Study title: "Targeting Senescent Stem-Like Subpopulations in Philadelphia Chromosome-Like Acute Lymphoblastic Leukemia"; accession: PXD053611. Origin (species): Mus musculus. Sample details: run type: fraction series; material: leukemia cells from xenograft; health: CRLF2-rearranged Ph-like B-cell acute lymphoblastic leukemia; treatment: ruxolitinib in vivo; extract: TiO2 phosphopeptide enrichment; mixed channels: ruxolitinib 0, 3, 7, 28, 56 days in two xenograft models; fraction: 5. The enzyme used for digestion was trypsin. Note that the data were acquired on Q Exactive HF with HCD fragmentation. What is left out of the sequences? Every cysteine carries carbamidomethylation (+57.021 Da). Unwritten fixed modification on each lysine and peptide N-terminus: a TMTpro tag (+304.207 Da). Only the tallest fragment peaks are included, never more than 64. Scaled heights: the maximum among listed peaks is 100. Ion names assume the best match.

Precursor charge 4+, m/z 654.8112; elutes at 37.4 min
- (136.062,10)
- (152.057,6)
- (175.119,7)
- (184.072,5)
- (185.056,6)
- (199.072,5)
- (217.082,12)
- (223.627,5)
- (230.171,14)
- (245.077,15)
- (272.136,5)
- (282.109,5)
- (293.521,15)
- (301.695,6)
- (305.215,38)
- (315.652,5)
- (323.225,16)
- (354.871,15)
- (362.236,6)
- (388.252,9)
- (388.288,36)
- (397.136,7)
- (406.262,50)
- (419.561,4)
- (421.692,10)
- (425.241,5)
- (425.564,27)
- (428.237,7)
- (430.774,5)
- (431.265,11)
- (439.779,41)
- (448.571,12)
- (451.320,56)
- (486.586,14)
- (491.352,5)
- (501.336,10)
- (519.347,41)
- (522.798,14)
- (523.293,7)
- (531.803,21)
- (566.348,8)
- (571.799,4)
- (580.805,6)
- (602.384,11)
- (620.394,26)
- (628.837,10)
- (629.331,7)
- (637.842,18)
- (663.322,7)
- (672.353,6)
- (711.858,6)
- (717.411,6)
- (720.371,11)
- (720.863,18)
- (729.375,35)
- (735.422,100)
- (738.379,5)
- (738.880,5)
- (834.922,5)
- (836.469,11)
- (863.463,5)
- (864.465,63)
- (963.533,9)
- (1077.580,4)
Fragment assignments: y1 +K (451.320) | y2 +D (566.348) | y4^2 +RR (439.779) | y4^3 (293.521) | b1 +T (406.262) | b2 +L (519.347) | b3 +T (620.394) | b4 +D (735.422) | b5 +E (864.465) | b6 +V (963.533) | b7 +N (1077.580) | y4-18^2 (430.774) | y4-17^2 (431.265) | y6-98^2 (531.803) | y8-98^2 (637.842) | b2-18 (501.336) | b3-18 (602.384) | b4-18 (717.411) | a2 (491.352) | a5 (836.469) | int(TD-18) (199.072) | int(TD) (217.082) | int(DE) (245.077) | int(DR) (272.136) | int(DRR) (428.237) | cleaved tag (305.215)
Assignment: TLTDEVNS(ph)PDS(ph)DRRDK
Confidence: near certain, 99%
Molecular formula: C89[13C]14H174N26[15N]4O44P2; Theoretical neutral mass: 2615.2127 Da; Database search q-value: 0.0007; Source protein: SWI/SNF complex subunit SMARCC2 (Smarcc2, Q6PDG5); Position in protein: 276-291; Measured neutral mass: 2615.216 Da